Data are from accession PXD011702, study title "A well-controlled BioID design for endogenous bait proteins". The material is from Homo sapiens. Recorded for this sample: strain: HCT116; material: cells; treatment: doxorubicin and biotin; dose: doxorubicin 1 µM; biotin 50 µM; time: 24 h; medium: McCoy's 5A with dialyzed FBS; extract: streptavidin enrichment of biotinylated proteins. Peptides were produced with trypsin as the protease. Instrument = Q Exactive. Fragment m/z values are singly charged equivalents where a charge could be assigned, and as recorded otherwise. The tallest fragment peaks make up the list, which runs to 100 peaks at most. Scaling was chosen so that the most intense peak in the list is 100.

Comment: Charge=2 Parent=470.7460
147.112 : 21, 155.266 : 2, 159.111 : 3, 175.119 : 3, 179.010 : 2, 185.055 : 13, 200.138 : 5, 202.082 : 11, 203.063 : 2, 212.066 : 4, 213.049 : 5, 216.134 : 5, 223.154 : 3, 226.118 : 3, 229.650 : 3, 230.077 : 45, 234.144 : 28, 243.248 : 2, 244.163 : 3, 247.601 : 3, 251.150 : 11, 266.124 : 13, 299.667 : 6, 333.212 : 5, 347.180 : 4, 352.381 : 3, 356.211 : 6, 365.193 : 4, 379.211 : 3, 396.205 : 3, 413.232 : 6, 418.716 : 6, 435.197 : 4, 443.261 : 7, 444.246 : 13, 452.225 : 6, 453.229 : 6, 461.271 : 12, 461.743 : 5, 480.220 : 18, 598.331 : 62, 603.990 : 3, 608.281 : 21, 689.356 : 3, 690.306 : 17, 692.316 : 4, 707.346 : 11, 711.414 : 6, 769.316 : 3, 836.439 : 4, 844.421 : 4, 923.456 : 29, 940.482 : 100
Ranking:
1. DNLHQVSK	0.99
Mods: none
Chemical formula: C39H65N13O14
Calculated mass: 939.4774 Da
Mass error: +0.1 ppm
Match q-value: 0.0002
Source protein: mRNA turnover protein 4 homolog (MRTO4, Q9UKD2)
Organism: Homo sapiens
Peak identities: y1 147.112, y2 234.144, y3 333.212, y4 461.271, y5 598.331, y5++ 299.667, y6 711.414, y6++ 356.211, y7++ 413.232, b2 230.077, b4 480.220, b5 608.281, b6 707.346, y2-H2O 216.134, y4-H2O 443.261, y4-NH3 444.246, b2-H2O 212.066, b2-NH3 213.049, a2 202.082, a4 452.225, precursor-H2O++ 461.743, precursor 940.482, LH-CO internal 223.154, LH internal 251.150, HQ internal 266.124, NLH internal 365.193, LHQ internal 379.211